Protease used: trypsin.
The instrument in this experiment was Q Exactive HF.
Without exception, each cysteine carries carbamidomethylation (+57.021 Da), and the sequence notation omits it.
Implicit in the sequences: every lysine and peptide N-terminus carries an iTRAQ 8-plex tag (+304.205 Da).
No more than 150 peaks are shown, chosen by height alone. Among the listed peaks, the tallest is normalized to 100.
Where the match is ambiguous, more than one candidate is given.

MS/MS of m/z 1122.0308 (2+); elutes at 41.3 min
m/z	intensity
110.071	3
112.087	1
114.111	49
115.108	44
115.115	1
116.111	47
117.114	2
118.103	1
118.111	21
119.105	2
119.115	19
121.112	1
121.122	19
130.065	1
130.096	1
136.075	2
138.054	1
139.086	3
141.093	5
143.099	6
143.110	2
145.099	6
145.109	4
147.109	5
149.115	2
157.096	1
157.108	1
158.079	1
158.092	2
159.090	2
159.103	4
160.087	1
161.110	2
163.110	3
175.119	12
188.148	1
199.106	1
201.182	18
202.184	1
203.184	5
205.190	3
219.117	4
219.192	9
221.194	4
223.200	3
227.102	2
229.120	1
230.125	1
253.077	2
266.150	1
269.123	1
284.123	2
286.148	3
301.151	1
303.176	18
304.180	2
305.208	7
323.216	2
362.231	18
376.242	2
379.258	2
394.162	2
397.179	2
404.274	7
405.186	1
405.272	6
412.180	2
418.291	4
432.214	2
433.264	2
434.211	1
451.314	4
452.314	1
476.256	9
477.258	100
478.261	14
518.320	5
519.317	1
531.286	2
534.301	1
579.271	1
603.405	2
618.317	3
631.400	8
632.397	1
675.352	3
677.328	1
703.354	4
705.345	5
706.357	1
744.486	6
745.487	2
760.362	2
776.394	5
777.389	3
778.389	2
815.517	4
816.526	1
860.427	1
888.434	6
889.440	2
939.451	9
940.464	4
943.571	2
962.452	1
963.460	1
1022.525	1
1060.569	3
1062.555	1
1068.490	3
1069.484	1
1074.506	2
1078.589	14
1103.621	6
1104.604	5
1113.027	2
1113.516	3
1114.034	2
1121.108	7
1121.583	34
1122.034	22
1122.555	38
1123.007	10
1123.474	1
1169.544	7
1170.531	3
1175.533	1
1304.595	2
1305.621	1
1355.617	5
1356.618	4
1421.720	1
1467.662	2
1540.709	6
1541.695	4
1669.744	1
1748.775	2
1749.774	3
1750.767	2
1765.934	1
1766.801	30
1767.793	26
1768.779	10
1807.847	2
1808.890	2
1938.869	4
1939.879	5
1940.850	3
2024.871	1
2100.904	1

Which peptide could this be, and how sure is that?
GDPEGQWTEYASSVEQR
P(correct): 99%

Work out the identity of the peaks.
imm(R-NH3) 112.087
tag reporter 114.111
tag reporter 115.108
tag reporter 115.115
tag reporter 116.111
tag reporter 117.114
tag reporter 118.103
tag reporter 118.111
tag reporter 119.105
tag reporter 119.115
tag reporter 121.112
tag reporter 121.122
imm(Y) 136.075
y1-H2O 157.108
y1-NH3 158.092
imm(W) 159.090
y1 175.119
internal PE-CO 199.106
internal PE 227.102
internal PEG 284.123
y2-NH3 286.148
y2 303.176
y2 M+1 304.180
b1 362.231
internal TEY 394.162
internal PEGQ 412.180
y3 432.214
b2 477.258
b2 M+1 478.261
y4 531.286
y5 618.317
b4 703.354
y6 705.345
b5 760.362
y7 776.394
b6 888.434
b6 M+1 889.440
y8 939.451
y9 1068.490
y9 M+1 1069.484
b7 1074.506
p-H2O 2+ 1113.027
p-NH3 2+ 1113.516
y10 1169.544
b9 1304.595
y11 1355.617
y11 M+1 1356.618
b10 1467.662
y13 1540.709
y14 1669.744
y15-H2O 1748.775
y15-NH3 1749.774
y15-NH3 M+1 1750.767
y15 1766.801
y15 M+1 1767.793
b15 1940.850

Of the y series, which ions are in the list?
y1, y2, y3, y4, y5, y6, y7, y8, y9, y10, y11, y13, y14 and y15.